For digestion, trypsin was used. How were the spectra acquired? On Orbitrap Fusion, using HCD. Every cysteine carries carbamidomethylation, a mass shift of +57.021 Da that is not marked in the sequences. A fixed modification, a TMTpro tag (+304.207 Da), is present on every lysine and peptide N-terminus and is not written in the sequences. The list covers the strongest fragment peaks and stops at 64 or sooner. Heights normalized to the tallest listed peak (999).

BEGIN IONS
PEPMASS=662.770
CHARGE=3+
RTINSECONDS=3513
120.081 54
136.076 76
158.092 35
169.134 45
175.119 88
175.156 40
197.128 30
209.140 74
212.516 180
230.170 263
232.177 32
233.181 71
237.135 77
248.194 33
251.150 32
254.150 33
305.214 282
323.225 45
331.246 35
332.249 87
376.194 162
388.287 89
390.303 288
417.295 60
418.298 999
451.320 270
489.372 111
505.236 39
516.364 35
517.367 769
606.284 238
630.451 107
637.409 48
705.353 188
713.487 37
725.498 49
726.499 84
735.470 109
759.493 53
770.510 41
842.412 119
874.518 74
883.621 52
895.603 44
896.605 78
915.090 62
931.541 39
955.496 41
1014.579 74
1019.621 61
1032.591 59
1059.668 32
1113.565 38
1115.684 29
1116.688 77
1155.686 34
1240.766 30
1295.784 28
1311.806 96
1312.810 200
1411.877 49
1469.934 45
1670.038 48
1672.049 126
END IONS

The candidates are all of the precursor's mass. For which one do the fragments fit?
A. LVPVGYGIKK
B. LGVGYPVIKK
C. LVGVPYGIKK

Result: A, LVPVGYGIKK.

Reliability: 99%
Assignments: imm Y at 136.076; internal VP-CO at 169.134; internal VP at 197.128; internal PVG at 254.150; intact tag at 305.214; a1+ at 390.303; b1+ at 418.298; y1+ at 451.320; a2+ at 489.372; b2+ at 517.367; y6++ at 637.409; b4+ at 713.487; y8++ at 735.470; b9-H2O++ at 759.493; b5+ at 770.510; y2+ at 883.621; y8+ at 1469.934